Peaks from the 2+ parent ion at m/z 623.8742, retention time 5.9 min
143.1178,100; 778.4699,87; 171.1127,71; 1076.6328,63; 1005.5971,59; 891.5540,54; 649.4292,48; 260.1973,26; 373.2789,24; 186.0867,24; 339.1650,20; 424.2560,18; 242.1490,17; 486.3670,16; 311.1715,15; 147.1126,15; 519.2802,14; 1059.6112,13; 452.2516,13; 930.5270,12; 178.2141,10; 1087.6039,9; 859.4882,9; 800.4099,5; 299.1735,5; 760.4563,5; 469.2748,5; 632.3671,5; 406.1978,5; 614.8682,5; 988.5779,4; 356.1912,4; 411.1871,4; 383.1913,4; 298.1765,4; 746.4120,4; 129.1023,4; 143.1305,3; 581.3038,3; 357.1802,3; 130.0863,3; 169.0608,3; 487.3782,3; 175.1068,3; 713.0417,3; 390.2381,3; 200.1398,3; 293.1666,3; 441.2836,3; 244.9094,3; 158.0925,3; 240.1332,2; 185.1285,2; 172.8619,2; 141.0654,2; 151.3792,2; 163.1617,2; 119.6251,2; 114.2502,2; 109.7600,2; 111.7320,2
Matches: {"GLANLEYLLLK": "99%"}
Modifications: none; Formula: C59H99N13O16; Calculated mass: 1245.7333 Da; Mass error: +0.5 ppm; Explained intensity: 84%; Bond coverage: 9 of 10; Order taken from the database: G1-L2
Peak assignments: y1-H2O+ at 129.1023, y1-NH3+ at 130.0863, a2+ at 143.1178, y1+ at 147.1126, int. AN-CO at 158.0925, b2+ at 171.1127, int. LA at 185.1285, int. AN at 186.0867, b3+ at 242.1490, y2+ at 260.1973, int. LAN at 299.1735, b4-NH3+ at 339.1650, b4+ at 356.1912, int. NLE at 357.1802, y3+ at 373.2789, int. YLL at 390.2381, int. LEY at 406.1978, a5+ at 441.2836, b5-NH3+ at 452.2516, b5+ at 469.2748, y4+ at 486.3670, y4+ isotope at 487.3782, int. LEYL at 519.2802, parent-H2O++ at 614.8682, y5+ at 649.4292, y6-H2O+ at 760.4563, y6+ at 778.4699, y7+ at 891.5540, y8-NH3+ at 988.5779, y8+ at 1005.5971, y9-NH3+ at 1059.6112, y9+ at 1076.6328

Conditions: Sample conditions: run type: standard; material: synthetic tryptic peptide pool. Instrument = Orbitrap Fusion ETD; fragmentation = HCD. The peptides are synthetic standards.